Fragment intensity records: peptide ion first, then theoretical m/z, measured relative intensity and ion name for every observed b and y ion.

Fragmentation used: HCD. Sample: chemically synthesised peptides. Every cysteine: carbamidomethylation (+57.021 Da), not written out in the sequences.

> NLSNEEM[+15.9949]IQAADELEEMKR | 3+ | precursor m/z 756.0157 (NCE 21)
1019.956 | 100 y17 2+; 228.134 | 33 b2;
976.440 | 23 y16 2+; 854.898 | 13 y14 2+;
919.419 | 10 y15 2+; 790.376 | 6 y13 2+;
315.166 | 4 b3; 660.317 | 4 y11 2+;
175.119 | 4 y1; 596.287 | 3 y10 2+;
716.859 | 3 y12 2+; 525.250 | 2 y8 2+

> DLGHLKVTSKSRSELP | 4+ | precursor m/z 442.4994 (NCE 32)
116.071 | 100 y1; 513.614 | 36 b14 3+;
513.626 | 36 y14 3+; 551.309 | 10 b15 3+;
551.321 | 10 y15 3+; 769.918 | 9 b14 2+;
769.936 | 9 y14 2+; 229.118 | 8 b2;
423.199 | 4 b4; 672.896 | 3 y12 2+;
688.362 | 3 y6; 229.155 | 2 y2;
616.354 | 2 y11 2+; 502.772 | 2 y9 2+;
552.306 | 2 y10 2+; 664.378 | 2 b6;
494.619 | 1 y13 3+; 476.267 | 1 b9 2+;
382.227 | 1 b7 2+; 432.751 | 1 b8 2+;
1004.537 | 1 y9; 763.446 | 1 b7;
286.140 | 1 b3; 705.397 | 1 b13 2+;
470.600 | 1 b13 3+; 452.248 | 1 y8 2+;
816.457 | 1 y7; 540.314 | 1 b10 2+;
408.732 | 1 y7 2+; 903.489 | 1 y8;
441.589 | 1 b12 3+; 332.692 | 1 b6 2+

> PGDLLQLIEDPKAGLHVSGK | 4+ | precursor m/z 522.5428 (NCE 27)
497.296 | 100 y10 2+; 619.330 | 79 y12 2+;
675.872 | 75 y13 2+; 732.414 | 67 y14 2+;
624.335 | 49 b6; 331.866 | 43 y10 3+;
496.277 | 39 b5; 383.193 | 31 b4;
737.419 | 28 b7; 450.917 | 18 y13 3+;
488.612 | 17 y14 3+; 554.809 | 15 y11 2+;
270.108 | 15 b3; 796.444 | 12 y15 2+;
390.235 | 11 y4; 566.646 | 8 b16 3+;
291.166 | 8 y3; 768.436 | 6 y8;
1094.573 | 5 b10; 852.986 | 5 y16 2+;
147.113 | 5 y1; 531.298 | 5 y15 3+;
993.584 | 5 y10; 155.081 | 5 b2;
413.223 | 4 y12 3+; 527.294 | 4 y5;
697.399 | 4 y7; 370.208 | 4 y11 3+;
568.993 | 4 y16 3+; 264.150 | 4 y5 2+;
664.037 | 3 y19 3+; 448.769 | 3 y9 2+;
850.503 | 3 b8; 645.030 | 2 y18 3+;
204.134 | 2 y2; 384.722 | 1 y8 2+

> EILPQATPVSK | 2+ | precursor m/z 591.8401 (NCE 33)
414.235 | 100 y8 2+; 827.462 | 60 y8;
243.134 | 52 b2; 430.266 | 24 y4;
602.351 | 15 y6; 470.777 | 12 y9 2+;
234.145 | 9 y2; 730.409 | 8 y7;
147.113 | 8 y1; 531.314 | 6 y5;
940.546 | 6 y9; 356.218 | 4 b3;
365.708 | 1 y7 2+; 333.213 | 1 y3;
266.160 | 1 y5 2+

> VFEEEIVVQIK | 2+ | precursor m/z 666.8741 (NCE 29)
1086.604 | 100 y9; 247.144 | 67 b2;
957.562 | 65 y8; 586.392 | 57 y5;
828.519 | 45 y7; 487.324 | 44 y4;
699.476 | 42 y6; 388.255 | 29 y3;
376.187 | 18 b3; 1233.672 | 14 y10;
260.197 | 14 y2; 147.113 | 13 y1;
634.272 | 9 b5; 747.356 | 8 b6;
505.229 | 8 b4; 846.424 | 5 b7;
617.340 | 4 y10 2+; 945.493 | 1 b8

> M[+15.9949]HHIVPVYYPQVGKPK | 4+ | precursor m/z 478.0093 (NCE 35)
422.160 | 100 b3; 244.166 | 93 y2;
535.245 | 86 b4; 634.313 | 83 b5;
753.462 | 71 y7; 528.350 | 71 y5;
429.282 | 63 y4; 147.113 | 61 y1;
377.235 | 56 y7 2+; 497.252 | 42 b8 2+;
366.187 | 41 b6 2+; 830.434 | 41 b7;
415.721 | 30 b7 2+; 993.497 | 27 b8;
285.102 | 26 b2; 1079.588 | 26 y9;
638.358 | 21 y11 2+; 656.409 | 21 y6;
317.660 | 17 b5 2+; 540.298 | 16 y9 2+;
268.126 | 16 b4 2+; 916.525 | 15 y8;
627.310 | 15 b10 2+; 555.957 | 15 b14 3+;
578.784 | 15 b9 2+; 542.312 | 10 y14 3+;
513.259 | 8 b13 3+; 425.908 | 7 y11 3+;
264.679 | 6 y5 2+; 211.584 | 5 b3 2+

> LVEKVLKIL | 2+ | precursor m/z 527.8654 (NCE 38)
569.366 | 100 b5; 213.160 | 91 b2;
470.297 | 78 b4; 682.450 | 44 b6;
373.281 | 39 y3; 245.186 | 39 y2;
132.102 | 27 y1; 342.202 | 22 b3;
810.545 | 22 b7; 486.365 | 21 y4;
842.571 | 18 y7; 713.528 | 15 y6;
462.318 | 12 b8 2+; 585.433 | 10 y5;
405.776 | 10 b7 2+; 357.268 | 7 y6 2+;
941.639 | 6 y8; 923.629 | 4 b8;
421.789 | 4 y7 2+

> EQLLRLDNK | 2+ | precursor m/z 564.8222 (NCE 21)
261.156 | 100 y2; 868.489 | 99 b7;
871.536 | 18 y7; 500.301 | 15 y8 2+;
258.108 | 13 b2; 982.532 | 13 b8;
758.452 | 9 y6; 147.113 | 9 y1;
645.368 | 8 y5; 371.193 | 6 b3;
640.378 | 3 b5; 376.183 | 3 y3;
489.267 | 2 y4

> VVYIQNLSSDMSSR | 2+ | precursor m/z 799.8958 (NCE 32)
1124.500 | 100 y10; 769.315 | 99 y7;
996.441 | 98 y9; 199.144 | 87 b2;
362.207 | 71 b3; 1237.584 | 45 y11;
1400.647 | 44 y12; 882.399 | 43 y8;
480.223 | 42 y4; 682.282 | 29 y6;
175.119 | 15 y1; 349.183 | 10 y3;
595.250 | 9 y5; 475.292 | 6 b4;
262.151 | 5 y2; 562.754 | 4 y10 2+;
830.477 | 3 b7; 603.350 | 3 b5;
1499.716 | 3 y13; 717.393 | 2 b6;
700.827 | 2 y12 2+

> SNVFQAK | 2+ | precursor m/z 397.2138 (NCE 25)
493.277 | 100 y4; 202.082 | 85 b2;
592.345 | 81 y5; 346.208 | 31 y3;
218.150 | 24 y2; 147.113 | 11 y1;
301.151 | 9 b3; 706.388 | 8 y6;
296.676 | 4 y5 2+; 247.142 | 3 y4 2+;
353.698 | 2 y6 2+; 448.219 | 1 b4

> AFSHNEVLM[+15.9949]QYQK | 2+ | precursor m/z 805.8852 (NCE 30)
785.358 | 100 b7; 696.832 | 50 y11 2+;
438.235 | 47 y3; 1168.567 | 47 y9;
898.442 | 46 b8; 653.316 | 41 y10 2+;
523.242 | 39 b9 2+; 566.293 | 35 y4;
219.113 | 31 b2; 713.329 | 31 y5;
925.481 | 31 y7; 443.204 | 30 b4;
147.113 | 29 y1; 1045.477 | 28 b9

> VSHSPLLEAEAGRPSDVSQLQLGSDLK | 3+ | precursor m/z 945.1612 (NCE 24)
1212.142 | 100 y23 2+; 411.199 | 51 b4;
1255.658 | 41 y24 2+; 324.167 | 25 b3;
260.197 | 15 y2; 1050.532 | 13 y20 2+;
986.011 | 9 y19 2+; 885.971 | 9 y17 2+;
519.277 | 7 y5; 1107.074 | 7 y21 2+;
1287.643 | 7 b25 2+; 1187.663 | 6 y11;
1101.561 | 5 b21 2+; 674.354 | 5 b13 2+;
950.492 | 5 y18 2+; 823.910 | 5 b16 2+;
632.361 | 5 y6; 863.462 | 4 b8;
1324.188 | 4 y25 2+; 734.420 | 4 b7;
1486.775 | 4 y14; 147.113 | 4 y1;
621.336 | 4 b6; 1344.185 | 3 b26 2+;
934.499 | 3 b9; 1037.532 | 3 b20 2+;
1163.616 | 3 y22 2+; 1088.595 | 3 y10;
850.452 | 2 y16 2+; 980.990 | 2 b19 2+;
760.420 | 2 y7; 187.108 | 2 b2;
1063.542 | 2 b10; 375.224 | 2 y3;
1134.579 | 2 b11; 1186.614 | 1 b23 2+

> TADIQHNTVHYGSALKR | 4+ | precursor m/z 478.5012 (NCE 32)
580.304 | 100 y15 3+; 603.983 | 73 y16 3+;
631.389 | 43 y6; 466.259 | 40 y8 2+;
173.092 | 34 b2; 691.868 | 33 y12 2+;
794.452 | 32 y7; 175.119 | 26 y1;
623.339 | 24 y11 2+; 461.581 | 16 y12 3+;
541.962 | 16 y14 3+; 288.119 | 14 b3;
397.730 | 12 y7 2+; 755.897 | 12 y13 2+;
931.511 | 11 y8; 574.367 | 7 y5;
416.298 | 4 y3; 487.335 | 4 y4;
780.363 | 4 b7; 504.267 | 3 y13 3+;
303.214 | 3 y2; 401.203 | 2 b4;
311.175 | 2 y8 3+